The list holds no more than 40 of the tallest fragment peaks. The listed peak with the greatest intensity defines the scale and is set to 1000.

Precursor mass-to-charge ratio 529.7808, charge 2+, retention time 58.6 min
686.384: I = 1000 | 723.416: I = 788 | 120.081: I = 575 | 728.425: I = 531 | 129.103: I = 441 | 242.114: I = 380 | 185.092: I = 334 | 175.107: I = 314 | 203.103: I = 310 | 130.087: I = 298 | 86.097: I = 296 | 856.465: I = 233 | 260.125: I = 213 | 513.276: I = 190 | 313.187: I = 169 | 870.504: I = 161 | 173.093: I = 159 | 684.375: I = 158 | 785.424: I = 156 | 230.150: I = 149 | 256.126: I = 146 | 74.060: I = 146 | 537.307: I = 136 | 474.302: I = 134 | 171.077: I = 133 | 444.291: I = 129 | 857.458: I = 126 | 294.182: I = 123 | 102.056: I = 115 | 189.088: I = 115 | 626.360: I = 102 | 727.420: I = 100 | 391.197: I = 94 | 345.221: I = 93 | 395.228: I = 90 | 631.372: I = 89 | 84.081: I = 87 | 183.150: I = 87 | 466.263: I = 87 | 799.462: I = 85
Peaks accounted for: 74.060 is a1, 84.081 is immonium K-NH3, 120.081 is immonium F, 175.107 is a2, 185.092 is b2-H2O, 203.103 is b2, 256.126 is b3-H2O, 294.182 is y2, 391.197 is internal-ATFA, 395.228 is y3, 466.263 is y4, 537.307 is y5, 684.375 is y6, 785.424 is y7, 856.465 is y8
Proposed sequence: TTATFAATKF
Match probability: 99%
Modifications: none; Molecular formula: C49H75N11O15; Monoisotopic mass: 1057.5444 Da; Error: +2.5 ppm; Matched intensity: 33%; Bonds covered: 7 of 9; Taxon: Homo sapiens; Residues the ladder does not order: K9-F10

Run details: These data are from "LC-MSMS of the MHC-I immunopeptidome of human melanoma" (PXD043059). Biological source: Homo sapiens. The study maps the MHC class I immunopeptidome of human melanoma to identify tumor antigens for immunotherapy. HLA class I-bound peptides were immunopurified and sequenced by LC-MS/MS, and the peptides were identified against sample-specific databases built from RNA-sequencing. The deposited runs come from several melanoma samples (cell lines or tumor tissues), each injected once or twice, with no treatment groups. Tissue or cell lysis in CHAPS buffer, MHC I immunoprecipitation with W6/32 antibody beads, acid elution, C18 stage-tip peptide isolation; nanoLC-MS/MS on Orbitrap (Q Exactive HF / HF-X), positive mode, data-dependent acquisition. No protease was added before measurement.